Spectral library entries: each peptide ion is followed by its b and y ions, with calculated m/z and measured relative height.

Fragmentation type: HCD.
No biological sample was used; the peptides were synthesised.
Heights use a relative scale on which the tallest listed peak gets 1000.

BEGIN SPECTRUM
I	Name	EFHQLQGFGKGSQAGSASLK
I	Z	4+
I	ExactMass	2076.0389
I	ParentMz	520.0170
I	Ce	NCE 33
Mass | RA | annotation
:--- | :--- | :---
1090.585 | 66 | y_12
1033.564 | 22 | y_11
905.469 | 587 | y_10
848.447 | 140 | y_9
840.400 | 48 | b_7
783.378 | 66 | b_6
761.415 | 83 | y_8
711.870 | 22 | y_15^2
658.823 | 76 | b_12^2
655.320 | 390 | b_5
647.841 | 746 | y_14^2
633.357 | 494 | y_7
619.330 | 193 | y_13^2
562.320 | 1000 | y_6
545.796 | 432 | y_12^2
542.236 | 365 | b_4
517.285 | 171 | y_11^2
505.298 | 304 | y_5
418.266 | 270 | y_4
414.177 | 264 | b_3
392.193 | 25 | b_6^2
347.229 | 326 | y_3
328.164 | 101 | b_5^2
260.197 | 256 | y_2
253.153 | 24 | y_5^2
147.113 | 398 | y_1
END SPECTRUM

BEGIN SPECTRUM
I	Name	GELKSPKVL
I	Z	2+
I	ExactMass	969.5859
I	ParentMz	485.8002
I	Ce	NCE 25
Mass | RA | annotation
:--- | :--- | :---
839.499 | 62 | b_8
784.529 | 100 | y_7
740.430 | 319 | b_7
671.445 | 153 | y_6
612.335 | 23 | b_6
543.350 | 202 | y_5
515.282 | 182 | b_5
457.289 | 17 | y_8^2
456.318 | 76 | y_4
428.250 | 89 | b_4
420.253 | 1000 | b_8^2
392.768 | 382 | y_7^2
370.719 | 98 | b_7^2
359.265 | 26 | y_3
336.226 | 38 | y_6^2
300.155 | 83 | b_3
231.170 | 296 | y_2
187.071 | 201 | b_2
132.102 | 66 | y_1
END SPECTRUM

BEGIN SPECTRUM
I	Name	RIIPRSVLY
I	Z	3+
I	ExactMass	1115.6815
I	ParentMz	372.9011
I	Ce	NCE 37
Mass | RA | annotation
:--- | :--- | :---
822.531 | 93 | b_7
723.462 | 50 | b_6
468.311 | 53 | b_8^2
411.769 | 371 | b_7^2
383.277 | 344 | b_3
362.235 | 869 | b_6^2
318.719 | 1000 | b_5^2
295.165 | 130 | y_2
270.192 | 147 | b_2
182.081 | 722 | y_1
END SPECTRUM

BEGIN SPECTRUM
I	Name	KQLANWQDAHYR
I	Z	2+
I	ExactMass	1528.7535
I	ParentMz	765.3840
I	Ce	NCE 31
Mass | RA | annotation
:--- | :--- | :---
1401.666 | 266 | y_11
1355.649 | 52 | b_11
1273.607 | 1000 | y_10
1192.586 | 42 | b_10
1160.523 | 835 | y_9
1089.486 | 643 | y_8
984.490 | 167 | b_8
975.443 | 509 | y_7
869.463 | 46 | b_7
789.364 | 415 | y_6
741.404 | 41 | b_6
701.337 | 224 | y_11^2
661.305 | 310 | y_5
637.307 | 121 | y_10^2
580.765 | 50 | y_9^2
555.325 | 56 | b_5
546.278 | 766 | y_4
545.247 | 31 | y_8^2
488.225 | 31 | y_7^2
475.241 | 172 | y_3
441.282 | 159 | b_4
370.245 | 221 | b_3
338.182 | 229 | y_2
257.161 | 151 | b_2
175.119 | 230 | y_1
END SPECTRUM

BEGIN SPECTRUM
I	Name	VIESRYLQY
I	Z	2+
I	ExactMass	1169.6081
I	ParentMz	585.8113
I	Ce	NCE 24
Mass | RA | annotation
:--- | :--- | :---
1071.547 | 79 | y_8
989.541 | 295 | b_8
958.463 | 1000 | y_7
861.483 | 395 | b_7
829.420 | 185 | y_6
748.399 | 68 | b_6
742.388 | 24 | y_5
585.336 | 100 | b_5
536.277 | 49 | y_8^2
495.274 | 260 | b_8^2
479.735 | 25 | y_7^2
431.245 | 28 | b_7^2
429.234 | 6 | b_4
423.224 | 27 | y_3
374.703 | 12 | b_6^2
342.202 | 42 | b_3
310.140 | 146 | y_2
213.160 | 399 | b_2
182.081 | 208 | y_1
END SPECTRUM